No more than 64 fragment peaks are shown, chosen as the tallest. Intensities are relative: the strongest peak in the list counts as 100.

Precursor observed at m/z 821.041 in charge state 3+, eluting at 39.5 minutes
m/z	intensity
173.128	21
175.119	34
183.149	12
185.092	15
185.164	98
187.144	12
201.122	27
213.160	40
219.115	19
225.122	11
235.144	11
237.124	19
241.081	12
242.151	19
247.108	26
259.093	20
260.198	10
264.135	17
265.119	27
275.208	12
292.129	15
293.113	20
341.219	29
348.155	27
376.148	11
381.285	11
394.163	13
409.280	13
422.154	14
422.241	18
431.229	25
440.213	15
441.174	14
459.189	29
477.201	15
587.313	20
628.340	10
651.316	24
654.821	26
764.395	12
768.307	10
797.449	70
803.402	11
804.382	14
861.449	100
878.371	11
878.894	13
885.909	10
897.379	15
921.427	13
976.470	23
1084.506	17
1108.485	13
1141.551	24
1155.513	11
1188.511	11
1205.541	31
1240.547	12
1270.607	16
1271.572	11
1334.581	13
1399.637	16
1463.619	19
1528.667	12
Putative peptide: VLQYTTYEEEGGDDPLNDM(ox)KK
Assignment confidence: 99%
Other candidates: none found
PTMs: oxidation on M19; Chemical formula: C105H161N25O41S; Calculated monoisotopic mass: 2460.1003 Da; Intensity explained: 50%; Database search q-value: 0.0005; Order not fixed by the main ion series: V1-L2, Y4-T6, Y7-E8, G11-D13, N17-D18
Fragment assignments:
173.128	21	?
175.119	34	?
183.149	12	?
185.092	15	?
185.164	98	a2
187.144	12	?
201.122	27	?
213.160	40	b2
219.115	19	?
225.122	11	?
235.144	11	?
237.124	19	?
241.081	12	?
242.151	19	?
247.108	26	?
259.093	20	?
260.198	10	?
264.135	17	?
265.119	27	?
275.208	12	y2
292.129	15	?
293.113	20	?
341.219	29	b3
348.155	27	?
376.148	11	internal TYE-H2O
381.285	11	?
394.163	13	internal TYE
409.280	13	?
422.154	14	internal YEE
422.241	18	y3
431.229	25	y7^2
440.213	15	internal DPLN
441.174	14	?
459.189	29	?
477.201	15	?
587.313	20	b5-H2O
628.340	10	?
651.316	24	y5
654.821	26	?
764.395	12	y6
768.307	10	?
797.449	70	y7-CH4SO
803.402	11	?
804.382	14	?
861.449	100	y7
878.371	11	y15^2
878.894	13	?
885.909	10	?
897.379	15	?
921.427	13	?
976.470	23	y8
1084.506	17	?
1108.485	13	?
1141.551	24	y11-CH4SO
1155.513	11	?
1188.511	11	y11-NH3
1205.541	31	y11
1240.547	12	?
1270.607	16	?
1271.572	11	?
1334.581	13	y12
1399.637	16	y13-CH4SO
1463.619	19	y13
1528.667	12	y14-CH4SO

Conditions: Protease used: trypsin. Acquired on Orbitrap Fusion Lumos.